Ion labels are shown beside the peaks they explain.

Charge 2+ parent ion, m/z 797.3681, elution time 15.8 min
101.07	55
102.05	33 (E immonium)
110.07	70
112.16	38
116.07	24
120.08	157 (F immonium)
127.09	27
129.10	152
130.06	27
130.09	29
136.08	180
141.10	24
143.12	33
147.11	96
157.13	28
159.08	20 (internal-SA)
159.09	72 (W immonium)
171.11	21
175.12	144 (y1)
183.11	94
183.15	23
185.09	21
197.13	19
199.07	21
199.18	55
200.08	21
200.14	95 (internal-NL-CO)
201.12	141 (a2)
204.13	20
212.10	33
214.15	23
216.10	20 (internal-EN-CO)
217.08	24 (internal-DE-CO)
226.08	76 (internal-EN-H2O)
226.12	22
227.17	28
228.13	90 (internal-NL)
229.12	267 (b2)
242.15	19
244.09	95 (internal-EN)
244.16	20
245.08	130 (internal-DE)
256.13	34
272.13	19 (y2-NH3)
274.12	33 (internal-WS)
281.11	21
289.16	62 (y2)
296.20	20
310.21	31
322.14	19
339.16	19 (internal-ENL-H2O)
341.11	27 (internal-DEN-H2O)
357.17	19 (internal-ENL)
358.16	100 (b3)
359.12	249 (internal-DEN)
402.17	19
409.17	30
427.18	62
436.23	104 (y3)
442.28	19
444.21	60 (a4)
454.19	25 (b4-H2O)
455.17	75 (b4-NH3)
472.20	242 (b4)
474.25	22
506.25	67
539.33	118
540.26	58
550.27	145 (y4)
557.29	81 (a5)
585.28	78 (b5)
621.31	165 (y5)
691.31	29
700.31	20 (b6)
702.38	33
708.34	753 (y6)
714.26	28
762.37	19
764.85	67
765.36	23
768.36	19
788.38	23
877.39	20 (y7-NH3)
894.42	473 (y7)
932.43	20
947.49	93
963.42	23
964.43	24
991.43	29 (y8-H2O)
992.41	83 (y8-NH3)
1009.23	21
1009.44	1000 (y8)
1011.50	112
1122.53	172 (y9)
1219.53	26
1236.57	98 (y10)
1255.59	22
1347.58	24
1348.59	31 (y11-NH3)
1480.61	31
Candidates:
1) IDENLDWSANFNR [99%]
Modifications: none | Elemental formula: C69H100N20O24 | Bond coverage: 11 of 12 | From protein: Citrate synthase, mitochondrial (cs, Q553V1) | Protein positions: 221-233 | Precursor neutral mass: 1592.722 Da | Residues the ladder does not order: I1-D2

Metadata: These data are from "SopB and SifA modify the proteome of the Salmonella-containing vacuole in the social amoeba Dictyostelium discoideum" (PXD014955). Species listed for the study: Dictyostelium discoideum and Salmonella enterica subsp. enterica serovar Typhimurium str. 14028S. Conditions of this sample: fraction: gel slice 6. Digestion enzyme: trypsin. Spectra were acquired by HCD fragmentation; the instrument was Q Exactive.